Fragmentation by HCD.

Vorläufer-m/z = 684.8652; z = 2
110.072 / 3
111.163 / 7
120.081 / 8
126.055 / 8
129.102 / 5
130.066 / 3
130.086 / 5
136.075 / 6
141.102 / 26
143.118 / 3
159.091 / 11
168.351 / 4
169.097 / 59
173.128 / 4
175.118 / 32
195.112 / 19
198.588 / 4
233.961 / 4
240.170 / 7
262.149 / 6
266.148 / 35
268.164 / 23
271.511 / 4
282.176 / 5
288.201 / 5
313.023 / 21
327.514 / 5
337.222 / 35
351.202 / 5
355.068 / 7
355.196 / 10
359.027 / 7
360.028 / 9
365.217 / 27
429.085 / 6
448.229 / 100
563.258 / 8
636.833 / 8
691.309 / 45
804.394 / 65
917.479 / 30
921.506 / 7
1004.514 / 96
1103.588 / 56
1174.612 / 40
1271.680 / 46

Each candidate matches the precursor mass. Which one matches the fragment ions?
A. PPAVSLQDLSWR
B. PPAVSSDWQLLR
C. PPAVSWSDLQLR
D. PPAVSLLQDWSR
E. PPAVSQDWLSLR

Candidate D: PPAVSLLQDWSR.

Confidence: almost certain
Peak identities:
m/z 448.229: y3
m/z 1004.514: y8
m/z 804.394: y6
m/z 169.097: PA internal
m/z 1103.588: y9
m/z 1271.680: y11
m/z 691.309: y5
m/z 1174.612: y10
m/z 266.148: b3
m/z 337.222: a4
m/z 175.118: y1
m/z 917.479: y7
m/z 365.217: b4
m/z 141.102: PA-CO internal
m/z 268.164: PAV internal
m/z 195.112: b2
m/z 159.091: immonium W
m/z 355.196: PAVS internal
m/z 563.258: y4
m/z 921.506: b9
m/z 262.149: y2